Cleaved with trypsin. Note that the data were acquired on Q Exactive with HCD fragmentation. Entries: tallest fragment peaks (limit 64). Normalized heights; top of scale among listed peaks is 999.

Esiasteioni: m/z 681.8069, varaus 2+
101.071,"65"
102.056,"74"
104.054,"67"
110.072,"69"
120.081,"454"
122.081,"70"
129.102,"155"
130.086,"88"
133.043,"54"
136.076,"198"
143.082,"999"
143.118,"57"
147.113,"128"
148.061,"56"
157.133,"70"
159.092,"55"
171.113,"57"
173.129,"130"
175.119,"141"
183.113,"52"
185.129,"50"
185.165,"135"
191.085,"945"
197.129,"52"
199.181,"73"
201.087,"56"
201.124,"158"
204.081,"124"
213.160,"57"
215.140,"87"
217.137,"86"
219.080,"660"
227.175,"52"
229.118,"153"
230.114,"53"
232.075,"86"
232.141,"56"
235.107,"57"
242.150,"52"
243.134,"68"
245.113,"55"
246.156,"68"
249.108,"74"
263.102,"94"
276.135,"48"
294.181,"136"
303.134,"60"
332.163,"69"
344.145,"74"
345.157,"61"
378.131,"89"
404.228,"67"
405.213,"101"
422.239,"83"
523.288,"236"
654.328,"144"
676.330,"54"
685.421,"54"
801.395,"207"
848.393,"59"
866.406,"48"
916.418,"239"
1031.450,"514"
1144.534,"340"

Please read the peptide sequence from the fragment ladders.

The precursor m/z of 681.8069 at charge 2+ translates to a neutral mass of 1361.599 Da.

y series (read from the C-terminus; start 19.018, water plus a proton):
y1 147.113: +128.095 = K
y2 294.181: +147.068 = F
y3 422.239: +128.058 = Q
y4 523.288: +101.049 = T
y5 654.328: +131.040 = M
y6 801.395: +147.067 = F
y7 916.418: +115.023 = D
y8 1031.450: +115.032 = D
y9 1144.534: +113.084 = L/I
The gap from the last y ion to the whole peptide (MH+) is 218.07, which corresponds to tentatively A + M(+15.99), or M + S, order unknown

Starting from a proton (1.007), the b series reads from the N-terminus:
b2 219.080: +218.073 = tentatively A + M(+15.99), or M + S, order unknown
b3 332.163: +113.083 = L/I

Putting the steps together: [218.073 Da]LDDFMTQFK. This is not a full sequence. Read L as L or I.

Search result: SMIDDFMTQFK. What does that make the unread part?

- SM: calculated 218.073, observed 218.073
Peptide mass: 1361.600 Da (calculated).

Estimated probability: 99%
Fragment matches:
y1: 147.113
y2: 294.181
y3: 422.239
y4: 523.288
y5: 654.328
y6: 801.395
y7: 916.418
y8: 1031.450
y9: 1144.534
b2: 219.080
b3: 332.163
y1-H2O: 129.102
y1-NH3: 130.086
y3-H2O: 404.228
y3-NH3: 405.213
a2: 191.085
internal-ID-CO: 201.124
internal-ID: 229.118
internal-TQ: 230.114
internal-DF-CO: 235.107
internal-DF: 263.102
internal-QF: 276.135
internal-IDD: 344.145
internal-DDF: 378.131
immonium Q: 101.071
immonium M: 104.054
immonium F: 120.081